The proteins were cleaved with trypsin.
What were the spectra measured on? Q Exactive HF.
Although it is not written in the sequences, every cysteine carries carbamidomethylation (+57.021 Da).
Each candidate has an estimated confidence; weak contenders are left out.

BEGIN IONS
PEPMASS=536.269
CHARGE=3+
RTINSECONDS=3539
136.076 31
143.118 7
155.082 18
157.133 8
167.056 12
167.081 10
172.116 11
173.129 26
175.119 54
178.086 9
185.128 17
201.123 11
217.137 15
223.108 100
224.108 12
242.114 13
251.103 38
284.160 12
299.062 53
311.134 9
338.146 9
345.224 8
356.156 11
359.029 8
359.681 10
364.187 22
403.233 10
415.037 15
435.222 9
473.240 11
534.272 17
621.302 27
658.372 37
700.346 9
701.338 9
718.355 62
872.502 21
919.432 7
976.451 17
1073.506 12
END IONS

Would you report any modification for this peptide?
No modifications to list.

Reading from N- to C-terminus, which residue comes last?
Arginine, symbol R.

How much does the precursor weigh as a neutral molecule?
1605.785 Da, found by subtracting 1.00728 from the m/z and multiplying the difference by 3.

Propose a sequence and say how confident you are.
SYLAVPGSNPSMIDR (0.99)

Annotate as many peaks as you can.
y1 175.119
y3 403.233
y4 534.272
y5 621.302
y6 718.355
y6^2+ 359.681
y8 919.432
y9 976.451
b2 251.103
b3 364.187
b4 435.222
y6-18 700.346
a2 223.108
internal PG 155.082
internal LA-28 157.133
internal LA 185.128
internal PGS 242.114
internal PGSN 356.156
immonium Y 136.076

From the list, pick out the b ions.
b2, b3 and b4.

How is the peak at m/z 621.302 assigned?
m/z 621.302 corresponds to y5, i.e. the last 5 residues (SMIDR), charge 1+.

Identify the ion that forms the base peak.
You are looking at a2 at m/z 223.108, which corresponds to the first 2 residues (SY), charge 1+, minus CO.